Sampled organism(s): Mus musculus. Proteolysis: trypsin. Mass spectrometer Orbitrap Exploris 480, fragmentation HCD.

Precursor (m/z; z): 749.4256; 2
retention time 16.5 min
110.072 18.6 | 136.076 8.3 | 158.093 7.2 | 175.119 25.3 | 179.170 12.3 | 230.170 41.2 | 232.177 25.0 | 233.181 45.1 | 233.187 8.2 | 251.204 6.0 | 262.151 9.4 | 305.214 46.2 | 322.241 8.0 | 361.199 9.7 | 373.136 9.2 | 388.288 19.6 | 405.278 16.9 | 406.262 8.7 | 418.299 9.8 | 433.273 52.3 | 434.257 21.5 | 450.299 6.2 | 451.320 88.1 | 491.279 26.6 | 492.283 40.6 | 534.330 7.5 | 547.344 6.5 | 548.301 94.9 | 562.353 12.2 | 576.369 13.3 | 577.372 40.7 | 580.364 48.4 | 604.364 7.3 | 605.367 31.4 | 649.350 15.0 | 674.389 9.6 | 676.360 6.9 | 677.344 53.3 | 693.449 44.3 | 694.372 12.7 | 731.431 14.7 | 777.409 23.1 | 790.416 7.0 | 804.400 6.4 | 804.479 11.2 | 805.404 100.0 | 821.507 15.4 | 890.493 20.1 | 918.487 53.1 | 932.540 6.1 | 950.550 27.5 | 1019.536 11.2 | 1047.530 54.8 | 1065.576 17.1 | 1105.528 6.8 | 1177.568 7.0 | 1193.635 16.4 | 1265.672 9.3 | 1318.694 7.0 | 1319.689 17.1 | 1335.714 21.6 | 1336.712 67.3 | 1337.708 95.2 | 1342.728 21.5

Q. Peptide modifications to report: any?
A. Reportable modification: yes; a TMTpro tag on the N-terminus and a TMTpro tag on K7.

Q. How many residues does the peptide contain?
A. Number of residues: 7.

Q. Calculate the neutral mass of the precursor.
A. It is 1496.837 Da, since (m/z − 1.00728) × 2 gives that value.

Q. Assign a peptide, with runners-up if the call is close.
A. [TMTpro]-QDQELEK[TMTpro] 0.99

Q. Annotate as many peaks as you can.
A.
| m/z | ion |
|---|---|
| 305.214 | whole tag |
| 373.136 | int DQE |
| 405.278 | a(1) |
| 433.273 | b(1) |
| 451.320 | y(1) |
| 548.301 | b(2) |
| 562.353 | y(2)-H2O |
| 580.364 | y(2) |
| 676.360 | b(3) |
| 693.449 | y(3) |
| 777.409 | a(4) |
| 804.479 | y(4)-H2O |
| 805.404 | b(4) |
| 890.493 | a(5) |
| 918.487 | b(5) |
| 932.540 | y(5)-H2O |
| 950.550 | y(5) |
| 1019.536 | a(6) |
| 1047.530 | b(6) |
| 1065.576 | y(6) |

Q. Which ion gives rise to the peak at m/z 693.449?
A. What appears at m/z 693.449 is y(3), namely the last 3 residues (LEK), charge 1+.

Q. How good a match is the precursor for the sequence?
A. Computed m/z 749.4239, giving +2.3 ppm error.

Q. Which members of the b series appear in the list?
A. b1, b2, b3, b4, b5 and b6.

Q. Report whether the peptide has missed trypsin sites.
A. No missed cleavages.